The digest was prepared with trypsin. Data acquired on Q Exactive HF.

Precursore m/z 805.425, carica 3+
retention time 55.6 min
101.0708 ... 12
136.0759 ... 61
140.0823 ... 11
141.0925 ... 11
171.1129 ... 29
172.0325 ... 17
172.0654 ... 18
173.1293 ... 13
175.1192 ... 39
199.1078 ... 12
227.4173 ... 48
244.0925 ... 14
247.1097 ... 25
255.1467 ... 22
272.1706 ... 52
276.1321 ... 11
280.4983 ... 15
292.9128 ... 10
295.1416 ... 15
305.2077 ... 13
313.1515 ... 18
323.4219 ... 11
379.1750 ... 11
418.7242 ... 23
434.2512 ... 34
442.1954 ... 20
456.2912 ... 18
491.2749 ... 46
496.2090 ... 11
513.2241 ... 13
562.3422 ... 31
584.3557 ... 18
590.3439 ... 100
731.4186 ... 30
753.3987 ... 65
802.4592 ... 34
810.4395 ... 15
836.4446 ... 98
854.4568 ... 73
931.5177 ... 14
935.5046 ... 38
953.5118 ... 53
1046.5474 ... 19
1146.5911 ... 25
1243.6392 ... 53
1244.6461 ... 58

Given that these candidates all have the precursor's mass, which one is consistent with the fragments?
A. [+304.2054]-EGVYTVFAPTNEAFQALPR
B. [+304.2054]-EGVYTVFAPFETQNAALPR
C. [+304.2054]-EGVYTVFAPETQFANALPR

Answer: A
Number of matched b and y ions: 14 for A, 11 for B and 11 for C.

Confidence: very strong
Fragment matches:
imm. Q	101.0708
imm. Y	136.0759
int. PT-CO	171.1129
y1	175.1192
int. PT	199.1078
int. NE	244.0925
y2-NH3	255.1467
y2	272.1706
int. FQ	276.1321
int. PTN-H2O	295.1416
int. PTN	313.1515
b1	434.2512
int. PTNE	442.1954
y4	456.2912
b2	491.2749
a3	562.3422
y5	584.3557
b3	590.3439
y6	731.4186
b4	753.3987
y7	802.4592
b5-H2O	836.4446
b5	854.4568
b6-H2O	935.5046
b6	953.5118
y10	1146.5911
y11	1243.6392
y11 isotope	1244.6461